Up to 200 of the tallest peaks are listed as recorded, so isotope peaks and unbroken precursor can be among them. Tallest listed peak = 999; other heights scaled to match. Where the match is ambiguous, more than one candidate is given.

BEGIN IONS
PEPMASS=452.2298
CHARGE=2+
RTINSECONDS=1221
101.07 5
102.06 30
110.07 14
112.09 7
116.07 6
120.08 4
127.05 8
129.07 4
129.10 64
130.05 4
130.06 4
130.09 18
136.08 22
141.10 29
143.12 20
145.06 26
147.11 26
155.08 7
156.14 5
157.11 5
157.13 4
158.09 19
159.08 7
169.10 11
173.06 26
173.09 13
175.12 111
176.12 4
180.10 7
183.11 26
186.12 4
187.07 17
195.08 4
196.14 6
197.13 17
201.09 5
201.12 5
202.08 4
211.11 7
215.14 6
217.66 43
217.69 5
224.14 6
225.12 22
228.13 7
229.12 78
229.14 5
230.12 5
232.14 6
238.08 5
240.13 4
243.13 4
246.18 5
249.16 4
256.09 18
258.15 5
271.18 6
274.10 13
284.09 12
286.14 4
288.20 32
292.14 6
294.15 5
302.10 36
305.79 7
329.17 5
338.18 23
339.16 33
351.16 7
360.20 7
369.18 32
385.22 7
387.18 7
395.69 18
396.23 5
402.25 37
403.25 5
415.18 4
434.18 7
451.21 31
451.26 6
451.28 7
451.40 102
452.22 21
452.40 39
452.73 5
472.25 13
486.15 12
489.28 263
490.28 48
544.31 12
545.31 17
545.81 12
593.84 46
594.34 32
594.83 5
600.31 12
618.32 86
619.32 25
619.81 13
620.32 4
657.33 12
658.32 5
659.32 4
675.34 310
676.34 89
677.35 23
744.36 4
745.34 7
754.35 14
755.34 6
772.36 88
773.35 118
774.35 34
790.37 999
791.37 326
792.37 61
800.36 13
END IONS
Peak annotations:
- 175.12: y1
- 288.20: y2
- 402.25: y3
- 489.28: y4
- 618.32: y5
- 675.34: y6
- 790.37: y7
- 395.69: y7++
- 229.12: b2
- 286.14: b3
- 415.18: b4
- 157.11: y1-H2O
- 158.09: y1-NH3
- 271.18: y2-NH3
- 385.22: y3-NH3
- 472.25: y4-NH3
- 600.31: y5-H2O
- 657.33: y6-H2O
- 658.32: y6-NH3
- 329.17: y6-H2O++
- 772.36: y7-H2O
- 773.35: y7-NH3
- 211.11: b2-H2O
- 201.12: a2
- 258.15: a3
- 387.18: a4
- 145.06: N(+0.98)G-CO internal
- 159.08: GE-CO internal
- 173.06: N(+0.98)G internal
- 187.07: GE internal
- 202.08: SN internal
- 228.13: NL internal
- 256.09: GES-H2O internal
- 274.10: GES internal
- 284.09: N(+0.98)GE-H2O internal
- 302.10: N(+0.98)GE internal
- 102.06: imm(E)
- 112.09: imm(R-NH3)
- 176.12: y1 isotope
- 230.12: b2 isotope
- 403.25: y3 isotope
- 490.28: y4 isotope
- 619.32: y5 isotope
- 659.32: y6-NH3 isotope
- 676.34: y6 isotope
- 677.35: y6 2nd isotope
- 774.35: y7-NH3 isotope
- 791.37: y7 isotope
- 792.37: y7 2nd isotope
What it could be:
- LN(+0.98)GESNLR (99%)
Modifications: deamidation on N2
Chemical formula: C36H62N12O15
Precursor error: -0.8 ppm
Share of listed intensity explained: 76%
Backbone bonds with an ion: 7 of 7
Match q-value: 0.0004
Source protein: Apolipoprotein B-100 (APOB, P04114)
Residues: 1514-1521
Observed mass: 902.445 Da

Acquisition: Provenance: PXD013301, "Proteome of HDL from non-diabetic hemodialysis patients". The sample was sourced from Homo sapiens. Recorded for this sample: material: HDL from plasma; clinical group: healthy control (potential kidney donor). The enzyme used for digestion was trypsin. Spectra from Q Exactive.